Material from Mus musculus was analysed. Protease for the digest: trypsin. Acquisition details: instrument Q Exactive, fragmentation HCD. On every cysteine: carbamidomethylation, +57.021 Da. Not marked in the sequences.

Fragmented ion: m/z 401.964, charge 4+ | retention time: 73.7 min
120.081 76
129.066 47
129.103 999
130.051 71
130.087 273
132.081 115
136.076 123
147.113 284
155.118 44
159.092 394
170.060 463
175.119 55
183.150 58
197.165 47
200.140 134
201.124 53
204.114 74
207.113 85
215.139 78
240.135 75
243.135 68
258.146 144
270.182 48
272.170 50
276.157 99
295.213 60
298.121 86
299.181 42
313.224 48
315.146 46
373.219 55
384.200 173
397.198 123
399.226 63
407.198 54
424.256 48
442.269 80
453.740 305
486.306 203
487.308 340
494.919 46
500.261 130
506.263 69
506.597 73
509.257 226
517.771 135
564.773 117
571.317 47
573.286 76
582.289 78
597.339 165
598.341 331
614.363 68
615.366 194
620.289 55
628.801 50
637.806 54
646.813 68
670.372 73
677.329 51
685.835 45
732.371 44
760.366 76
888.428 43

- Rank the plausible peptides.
  AKLEEQLRETMEK [99%]

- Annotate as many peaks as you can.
  147.113 [y1], 276.157 [y2], 407.198 [y3], 397.198 [y6 2+], 453.740 [y7 2+], 517.771 [y8 2+], 582.289 [y9 2+], 646.813 [y10 2+], 200.140 [b2], 313.224 [b3], 442.269 [b4], 129.103 [y1-H2O], 130.087 [y1-NH3], 258.146 [y2-H2O], 509.257 [y8-NH3 2+], 573.286 [y9-H2O 2+], 637.806 [y10-H2O 2+], 295.213 [b3-H2O], 424.256 [b4-H2O]

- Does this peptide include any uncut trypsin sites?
  The number of missed sites is 2: after K2 and R8.

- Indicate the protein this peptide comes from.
  GrpE protein homolog 1, mitochondrial (Grpel1, Q99LP6), residues 65 to 77.

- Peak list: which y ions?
  y1, y2, y3, y6, y7, y8, y9 and y10.

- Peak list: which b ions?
  b2, b3 and b4.